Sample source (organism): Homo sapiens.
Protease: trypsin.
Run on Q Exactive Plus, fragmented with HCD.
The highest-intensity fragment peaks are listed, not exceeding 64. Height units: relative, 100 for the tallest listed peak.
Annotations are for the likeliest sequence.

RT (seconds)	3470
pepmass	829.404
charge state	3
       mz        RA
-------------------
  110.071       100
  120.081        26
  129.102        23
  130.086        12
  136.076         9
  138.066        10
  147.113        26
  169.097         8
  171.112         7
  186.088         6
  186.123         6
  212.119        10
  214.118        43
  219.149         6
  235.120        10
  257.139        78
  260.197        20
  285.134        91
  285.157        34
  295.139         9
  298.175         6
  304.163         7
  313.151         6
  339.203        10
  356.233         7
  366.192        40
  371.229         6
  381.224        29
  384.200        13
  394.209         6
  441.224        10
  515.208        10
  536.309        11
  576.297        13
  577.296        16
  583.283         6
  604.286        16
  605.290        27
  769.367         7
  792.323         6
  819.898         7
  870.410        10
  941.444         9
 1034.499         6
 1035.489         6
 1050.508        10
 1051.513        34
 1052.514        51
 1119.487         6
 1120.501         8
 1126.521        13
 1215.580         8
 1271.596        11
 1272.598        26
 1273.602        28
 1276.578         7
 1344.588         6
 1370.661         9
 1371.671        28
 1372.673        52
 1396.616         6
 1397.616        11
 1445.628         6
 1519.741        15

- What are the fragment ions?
  y1 +K = 147.11; y3 +PH = 381.22; y5 +SD = 583.28; y6 +W = 769.37; y7 +T = 870.41; y8 +A = 941.44; y10 +GQ = 1126.52; y12 +SM = 1344.59; y13 +T = 1445.63; b2 +VN = 214.12; b3 +A = 285.16; y1-H2O = 129.10; y1-NH3 = 130.09; y9-H2O = 1051.51; a2 = 186.12; NPT-H2O internal = 295.14; PTV internal = 298.18; NPT internal = 313.15; imm H = 110.07

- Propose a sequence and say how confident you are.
  1. VNAVNPTVVM(ox)TSMGQATWSDPHK (95%)

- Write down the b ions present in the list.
  b2 and b3.

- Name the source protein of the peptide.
  L-xylulose reductase (DCXR, Q7Z4W1), residues 174 to 196.